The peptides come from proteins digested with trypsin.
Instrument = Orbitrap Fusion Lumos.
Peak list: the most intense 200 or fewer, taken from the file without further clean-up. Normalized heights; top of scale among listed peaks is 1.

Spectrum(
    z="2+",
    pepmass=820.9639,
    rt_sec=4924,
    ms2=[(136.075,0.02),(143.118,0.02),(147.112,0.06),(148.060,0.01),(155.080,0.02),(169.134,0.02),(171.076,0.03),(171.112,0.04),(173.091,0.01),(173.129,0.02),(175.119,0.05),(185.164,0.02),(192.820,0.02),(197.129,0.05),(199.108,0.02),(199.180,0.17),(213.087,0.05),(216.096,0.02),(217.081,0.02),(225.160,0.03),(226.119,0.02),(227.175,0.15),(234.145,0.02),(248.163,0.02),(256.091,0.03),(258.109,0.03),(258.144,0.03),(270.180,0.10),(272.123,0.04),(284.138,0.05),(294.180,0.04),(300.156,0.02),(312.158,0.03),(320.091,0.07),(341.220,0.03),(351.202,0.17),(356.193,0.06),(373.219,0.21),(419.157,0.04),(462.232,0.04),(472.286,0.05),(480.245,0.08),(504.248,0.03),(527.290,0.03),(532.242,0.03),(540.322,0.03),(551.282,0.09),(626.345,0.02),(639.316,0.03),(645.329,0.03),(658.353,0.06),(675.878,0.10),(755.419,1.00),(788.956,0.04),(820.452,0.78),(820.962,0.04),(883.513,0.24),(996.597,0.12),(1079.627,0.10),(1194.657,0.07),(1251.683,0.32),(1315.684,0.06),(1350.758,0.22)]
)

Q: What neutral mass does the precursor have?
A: Mass (neutral) 1639.913 Da, computed as (m/z − 1.00728) × 2.

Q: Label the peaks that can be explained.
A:
- y_1 +R, 175.12
- y_3 +PT, 373.22
- y_4 +V, 472.29
- y_6 +PW, 755.42
- y_7 +K, 883.51
- y_8 +L, 996.60
- y_11 +GDM[Oxidation], 1315.68
- b_2 +IL, 227.18
- b_6, 645.33
- y_3-NH3, 356.19
- y_10-CH4SO, 1194.66
- y_12-CH4SO, 1350.76
- b_11-NH3, 1251.68
- b_11-NH3++, 626.35
- a_2, 199.18
- parent++, 820.96
- VP-CO internal, 169.13
- PT-CO internal, 171.11
- VP internal, 197.13
- PT internal, 199.11
- LVG internal, 270.18
- VGD internal, 272.12
- PW internal, 284.14
- GDM[Oxidation] internal, 320.09
- VGDM[Oxidation] internal, 419.16
- DM[Oxidation]LK internal, 504.25

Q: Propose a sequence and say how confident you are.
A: ILVGDM[Oxidation]LKPWVPTR
Confidence: secure